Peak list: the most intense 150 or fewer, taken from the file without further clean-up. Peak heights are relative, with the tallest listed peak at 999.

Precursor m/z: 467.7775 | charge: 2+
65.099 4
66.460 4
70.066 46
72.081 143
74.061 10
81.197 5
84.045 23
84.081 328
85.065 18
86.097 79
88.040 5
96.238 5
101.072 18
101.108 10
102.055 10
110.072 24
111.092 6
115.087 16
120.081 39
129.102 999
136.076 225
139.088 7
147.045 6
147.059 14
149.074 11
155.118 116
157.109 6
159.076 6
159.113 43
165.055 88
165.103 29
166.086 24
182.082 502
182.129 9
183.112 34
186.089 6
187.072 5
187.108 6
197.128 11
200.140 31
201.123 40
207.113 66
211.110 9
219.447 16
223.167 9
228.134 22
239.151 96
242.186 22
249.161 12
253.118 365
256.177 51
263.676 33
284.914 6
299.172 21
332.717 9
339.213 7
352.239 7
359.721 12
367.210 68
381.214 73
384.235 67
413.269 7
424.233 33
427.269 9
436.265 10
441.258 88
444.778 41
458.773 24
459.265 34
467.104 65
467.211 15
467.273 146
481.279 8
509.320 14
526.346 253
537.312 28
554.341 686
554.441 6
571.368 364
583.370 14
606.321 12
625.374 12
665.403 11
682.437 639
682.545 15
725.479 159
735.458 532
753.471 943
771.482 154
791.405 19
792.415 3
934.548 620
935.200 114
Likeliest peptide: VRQGLKAY (0.99)
Chemical formula: C42H71N13O11
Monoisotopic mass: 933.5396 Da
Mass error: +0.9 ppm
Intensity explained: 68%
From protein: Glutaredoxin-3 (GLRX3, O76003)
Residues whose order the peaks leave open: V1-R2
Annotated peaks:
753.471	b7
554.341	b5
682.437	b6
934.548	parent
735.458	b7-H2O
182.082	y1
253.118	y2
84.081	imm(K-NH3)
526.346	a5
136.076	imm(Y)
725.479	a7
72.081	imm(V)
239.151	b2-NH3
441.258	b4
86.097	imm(L/I)
381.214	y3
367.210	b3-NH3
384.235	b3
256.177	b2
459.265	parent-NH3(2+)
424.233	b4-NH3
200.140	internal KA
537.312	b5-NH3
458.773	parent-H2O(2+)
84.045	imm(Q-NH3)
242.186	internal LK
299.172	internal QGL
101.072	imm(Q)
665.403	b6-NH3
101.108	imm(K)
427.269	internal QGLK
332.717	b6-H2O(2+)
186.089	internal QG

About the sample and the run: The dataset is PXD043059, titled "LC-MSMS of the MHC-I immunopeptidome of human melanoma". Organism: Homo sapiens. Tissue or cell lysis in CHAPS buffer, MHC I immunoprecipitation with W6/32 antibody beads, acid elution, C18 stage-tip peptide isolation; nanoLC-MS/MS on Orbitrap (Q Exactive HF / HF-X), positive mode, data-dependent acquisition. Sample details: extract: MHC class I immunoprecipitated peptides. Data were acquired on peptides that had not been treated with a protease.